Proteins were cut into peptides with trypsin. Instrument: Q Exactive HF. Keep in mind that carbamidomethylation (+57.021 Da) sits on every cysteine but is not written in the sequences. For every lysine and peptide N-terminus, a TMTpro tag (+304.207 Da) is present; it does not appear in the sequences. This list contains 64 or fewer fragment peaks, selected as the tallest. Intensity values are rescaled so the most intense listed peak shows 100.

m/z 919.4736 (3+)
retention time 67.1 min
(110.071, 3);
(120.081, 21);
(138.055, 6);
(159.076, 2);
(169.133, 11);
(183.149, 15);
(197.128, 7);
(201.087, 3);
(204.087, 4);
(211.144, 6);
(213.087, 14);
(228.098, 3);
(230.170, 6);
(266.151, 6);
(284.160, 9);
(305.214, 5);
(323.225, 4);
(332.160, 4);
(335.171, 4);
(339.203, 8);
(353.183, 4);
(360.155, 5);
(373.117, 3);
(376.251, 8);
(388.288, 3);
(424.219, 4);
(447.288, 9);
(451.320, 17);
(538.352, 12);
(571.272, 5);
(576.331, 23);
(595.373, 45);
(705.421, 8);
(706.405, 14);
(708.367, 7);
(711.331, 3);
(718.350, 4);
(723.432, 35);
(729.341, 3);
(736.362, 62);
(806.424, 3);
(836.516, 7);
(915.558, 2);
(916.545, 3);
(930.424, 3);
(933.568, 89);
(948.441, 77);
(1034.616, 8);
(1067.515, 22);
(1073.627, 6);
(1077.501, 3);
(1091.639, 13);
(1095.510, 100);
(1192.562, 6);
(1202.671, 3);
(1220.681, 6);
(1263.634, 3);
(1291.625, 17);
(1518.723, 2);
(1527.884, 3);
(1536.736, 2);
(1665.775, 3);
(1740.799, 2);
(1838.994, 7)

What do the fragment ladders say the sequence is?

Precursor: m/z 919.4736; charge: 3+; neutral mass: 2755.399 Da.

y series | from C-terminus | start H2O + H+ (19.018):
y1 451.320: +432.302 = K(+304.21)
y2 538.352: +87.032 = S
y3 595.373: +57.021 = G
y4 723.432: +128.059 = Q
y5 836.516: +113.084 = L/I
y6 933.568: +97.052 = P
y7 1034.616: +101.048 = T
y8 1091.639: +57.023 = G
y9 1220.681: +129.042 = E
MH+ exceeds the last y ion by 1535.73, corresponding to a gap (residues unknown)

b series, read from the N-terminus, beginning at a proton (1.007):
b1 376.251: +375.244 = A with the terminal +304.21
b2 447.288: +71.037 = A
b3 576.331: +129.043 = E
b4 736.362: +160.031 = C(+57.02)
b6 948.441: +212.079 = possibly D + P
b7 1095.510: +147.069 = F
b8 1192.562: +97.052 = P
b9 1291.625: +99.063 = V
b 1536.736: +245.111 = a gap (residues unknown)
b 1665.775: +129.039 = E

Result: AAEC<212.079>FPV<245.111>EGTPLQGSK, incomplete where a mass is shown. Mass does not tell L from I, so L stands for either.

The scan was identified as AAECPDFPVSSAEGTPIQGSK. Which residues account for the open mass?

PD weighs 212.080, for the gap of 212.079.
SSA weighs 245.101, for the gap of 245.111.
Peptide mass: 2755.398 Da (calculated).

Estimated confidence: almost certain
Peak identities:
1095.510 b7
933.568 y6
948.441 b6
736.362 b4
595.373 y3
723.432 y4
576.331 b3
1067.515 a7
120.081 imm F
1291.625 b9
451.320 y1
183.149 int(PI-CO)
213.087 int(PD)
706.405 y4-NH3
1091.639 y8
538.352 y2
169.133 int(PV-CO)
284.160 int(PVS)
447.288 b2
376.251 b1
705.421 y4-H2O
339.203 int(PIQ)
1034.616 y7
836.516 y5
708.367 a4
197.128 int(PV)
1220.681 y9
211.144 int(PI)
266.151 int(PVS-H2O)
1073.627 y8-H2O
1192.562 b8
305.214 tag ion
360.155 int(PDF)
571.272 int(PVSSAE)
718.350 b4-H2O
916.545 y6-NH3
1202.671 y9-H2O
373.117 int(CPD)
1665.775 b13
201.087 int(AE)
1263.634 a9
930.424 b6-H2O
1077.501 b7-H2O
159.076 int(SA)
1536.736 b12
915.558 y6-H2O
1518.723 b12-H2O